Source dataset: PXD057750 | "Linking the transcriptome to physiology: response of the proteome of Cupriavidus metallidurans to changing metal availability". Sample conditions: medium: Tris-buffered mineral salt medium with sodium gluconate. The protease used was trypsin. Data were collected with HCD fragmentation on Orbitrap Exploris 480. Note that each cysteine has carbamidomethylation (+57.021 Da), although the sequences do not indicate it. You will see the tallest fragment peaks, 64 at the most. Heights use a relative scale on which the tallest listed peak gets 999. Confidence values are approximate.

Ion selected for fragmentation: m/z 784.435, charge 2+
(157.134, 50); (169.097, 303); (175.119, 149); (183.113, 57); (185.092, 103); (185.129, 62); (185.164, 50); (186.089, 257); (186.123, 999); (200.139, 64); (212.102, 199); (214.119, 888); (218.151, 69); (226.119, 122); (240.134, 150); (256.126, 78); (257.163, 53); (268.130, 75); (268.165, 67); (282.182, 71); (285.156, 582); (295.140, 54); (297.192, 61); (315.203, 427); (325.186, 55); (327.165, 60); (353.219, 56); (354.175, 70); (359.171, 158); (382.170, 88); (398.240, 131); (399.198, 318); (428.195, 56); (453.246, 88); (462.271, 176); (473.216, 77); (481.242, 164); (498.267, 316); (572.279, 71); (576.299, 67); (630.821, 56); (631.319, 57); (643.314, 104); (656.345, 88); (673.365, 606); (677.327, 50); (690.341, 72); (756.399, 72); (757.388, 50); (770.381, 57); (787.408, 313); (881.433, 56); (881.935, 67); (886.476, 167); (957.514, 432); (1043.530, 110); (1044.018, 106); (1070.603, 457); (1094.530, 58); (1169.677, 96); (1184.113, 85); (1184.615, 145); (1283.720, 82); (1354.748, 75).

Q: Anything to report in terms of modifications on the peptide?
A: No reportable modification.

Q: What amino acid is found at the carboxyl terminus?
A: Lysine, symbol K.

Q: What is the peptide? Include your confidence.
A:
1) NVANVIAVNPNFPAK (0.99)

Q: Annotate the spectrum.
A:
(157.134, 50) [IA-CO internal]; (169.097, 303) [PA internal]; (175.119, 149) [unassigned]; (183.113, 57) [unassigned]; (185.092, 103) [unassigned]; (185.129, 62) [IA internal]; (185.164, 50) [unassigned]; (186.089, 257) [AN internal]; (186.123, 999) [a2+]; (200.139, 64) [y2-H2O+]; (212.102, 199) [NP internal]; (214.119, 888) [b2+]; (218.151, 69) [y2+]; (226.119, 122) [unassigned]; (240.134, 150) [unassigned]; (256.126, 78) [unassigned]; (257.163, 53) [a3+]; (268.130, 75) [b3-NH3+]; (268.165, 67) [unassigned]; (282.182, 71) [unassigned]; (285.156, 582) [b3+]; (295.140, 54) [unassigned]; (297.192, 61) [y3-H2O+]; (315.203, 427) [y3+]; (325.186, 55) [unassigned]; (327.165, 60) [unassigned]; (353.219, 56) [unassigned]; (354.175, 70) [unassigned]; (359.171, 158) [PNF internal]; (382.170, 88) [b4-NH3+]; (398.240, 131) [ANVI internal]; (399.198, 318) [b4+]; (428.195, 56) [unassigned]; (453.246, 88) [unassigned]; (462.271, 176) [y4+]; (473.216, 77) [NPNF internal]; (481.242, 164) [b5-NH3+]; (498.267, 316) [b5+]; (572.279, 71) [unassigned]; (576.299, 67) [unassigned]; (630.821, 56) [unassigned]; (631.319, 57) [unassigned]; (643.314, 104) [unassigned]; (656.345, 88) [y6-NH3+]; (673.365, 606) [y6+]; (677.327, 50) [unassigned]; (690.341, 72) [unassigned]; (756.399, 72) [unassigned]; (757.388, 50) [unassigned]; (770.381, 57) [y7-NH3+]; (787.408, 313) [y7+]; (881.433, 56) [unassigned]; (881.935, 67) [unassigned]; (886.476, 167) [y8+]; (957.514, 432) [y9+]; (1043.530, 110) [unassigned]; (1044.018, 106) [unassigned]; (1070.603, 457) [y10+]; (1094.530, 58) [unassigned]; (1169.677, 96) [y11+]; (1184.113, 85) [unassigned]; (1184.615, 145) [unassigned]; (1283.720, 82) [y12+]; (1354.748, 75) [y13+].